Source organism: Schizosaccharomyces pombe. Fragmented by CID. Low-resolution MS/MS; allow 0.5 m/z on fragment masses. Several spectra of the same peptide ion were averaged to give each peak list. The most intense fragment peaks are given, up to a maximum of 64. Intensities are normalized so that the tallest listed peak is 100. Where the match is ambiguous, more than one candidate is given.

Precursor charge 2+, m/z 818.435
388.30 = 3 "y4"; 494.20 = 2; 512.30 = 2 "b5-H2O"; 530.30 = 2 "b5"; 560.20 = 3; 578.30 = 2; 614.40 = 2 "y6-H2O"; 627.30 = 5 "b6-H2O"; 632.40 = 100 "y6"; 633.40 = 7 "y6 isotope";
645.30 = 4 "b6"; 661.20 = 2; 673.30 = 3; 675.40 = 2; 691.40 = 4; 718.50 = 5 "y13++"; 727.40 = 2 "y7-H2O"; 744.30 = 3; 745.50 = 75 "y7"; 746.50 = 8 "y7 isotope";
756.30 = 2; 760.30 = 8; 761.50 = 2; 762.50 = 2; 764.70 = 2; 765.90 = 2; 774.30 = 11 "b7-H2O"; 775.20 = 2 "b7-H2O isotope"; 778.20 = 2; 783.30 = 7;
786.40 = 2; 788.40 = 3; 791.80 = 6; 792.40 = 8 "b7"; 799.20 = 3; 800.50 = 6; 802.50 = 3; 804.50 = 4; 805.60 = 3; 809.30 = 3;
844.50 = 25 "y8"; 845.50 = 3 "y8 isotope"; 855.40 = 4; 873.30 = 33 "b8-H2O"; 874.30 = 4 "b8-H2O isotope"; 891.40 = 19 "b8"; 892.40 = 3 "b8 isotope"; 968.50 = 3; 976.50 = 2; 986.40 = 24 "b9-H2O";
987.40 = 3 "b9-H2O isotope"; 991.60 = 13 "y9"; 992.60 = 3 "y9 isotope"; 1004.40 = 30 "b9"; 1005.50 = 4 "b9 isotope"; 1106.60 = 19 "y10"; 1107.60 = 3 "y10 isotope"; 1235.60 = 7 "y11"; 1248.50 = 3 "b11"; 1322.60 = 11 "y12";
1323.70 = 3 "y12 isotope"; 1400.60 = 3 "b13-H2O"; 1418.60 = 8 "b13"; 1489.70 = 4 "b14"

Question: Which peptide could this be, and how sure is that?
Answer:
- EALSEDFVLPFGLAK: very strong

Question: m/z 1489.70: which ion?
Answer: Ion b14 is the peak at m/z 1489.70: the first 14 residues (EALSEDFVLPFGLA), charge 1+.